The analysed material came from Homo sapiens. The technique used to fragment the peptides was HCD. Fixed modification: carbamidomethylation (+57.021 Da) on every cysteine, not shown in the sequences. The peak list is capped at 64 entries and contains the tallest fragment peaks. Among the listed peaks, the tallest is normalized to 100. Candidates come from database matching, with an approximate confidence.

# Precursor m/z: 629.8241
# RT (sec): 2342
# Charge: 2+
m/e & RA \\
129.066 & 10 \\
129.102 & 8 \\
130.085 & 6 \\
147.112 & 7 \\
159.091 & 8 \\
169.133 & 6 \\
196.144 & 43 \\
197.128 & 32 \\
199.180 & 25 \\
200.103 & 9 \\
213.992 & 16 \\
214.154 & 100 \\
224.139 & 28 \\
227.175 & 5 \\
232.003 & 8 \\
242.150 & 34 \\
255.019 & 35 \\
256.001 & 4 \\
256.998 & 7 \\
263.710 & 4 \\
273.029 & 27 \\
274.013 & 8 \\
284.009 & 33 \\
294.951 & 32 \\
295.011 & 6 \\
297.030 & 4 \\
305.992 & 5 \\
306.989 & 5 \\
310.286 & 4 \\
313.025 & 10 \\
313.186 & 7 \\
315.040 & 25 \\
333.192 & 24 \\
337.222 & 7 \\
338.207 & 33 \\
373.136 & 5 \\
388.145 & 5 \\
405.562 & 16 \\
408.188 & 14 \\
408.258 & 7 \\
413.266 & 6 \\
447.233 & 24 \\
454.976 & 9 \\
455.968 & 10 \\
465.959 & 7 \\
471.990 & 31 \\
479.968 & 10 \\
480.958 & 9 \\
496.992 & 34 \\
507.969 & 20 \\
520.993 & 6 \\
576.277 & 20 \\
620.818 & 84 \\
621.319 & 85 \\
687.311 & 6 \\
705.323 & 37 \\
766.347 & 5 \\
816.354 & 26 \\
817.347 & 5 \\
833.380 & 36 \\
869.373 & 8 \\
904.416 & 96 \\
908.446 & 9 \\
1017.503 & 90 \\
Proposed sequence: QILAQEENWK, firm, 99%
Modifications: none
Calculated mass: 1257.6354 Da
Mass error: -1.4 ppm
Intensity explained: 62%
Bonds covered: 8 of 9
Species: Homo sapiens
Measured neutral mass: 1257.634 Da
Residues the ladder does not order: Q1-I2
Marked peaks: 214.15 is a2, 904.42 is y7, 1017.50 is y8, 621.32 is precursor-H2O 2+ isotope, 620.82 is precursor-H2O 2+, 705.32 is y5, 833.38 is y6, 242.15 is b2, 338.21 is b3-NH3, 224.14 is b2-H2O, 816.35 is y6-NH3, 199.18 is internal IL-CO, 447.23 is y3, 333.19 is y2, 576.28 is y4, 408.19 is y6-H2O 2+, 908.45 is b8-H2O, 200.10 is internal AQ, 159.09 is imm. W, 129.10 is y1-H2O, 337.22 is b3-H2O, 408.26 is b4-H2O, 147.11 is y1, 313.19 is internal LAQ, 130.09 is y1-NH3, 687.31 is y5-H2O, 373.14 is internal EEN, 227.18 is internal IL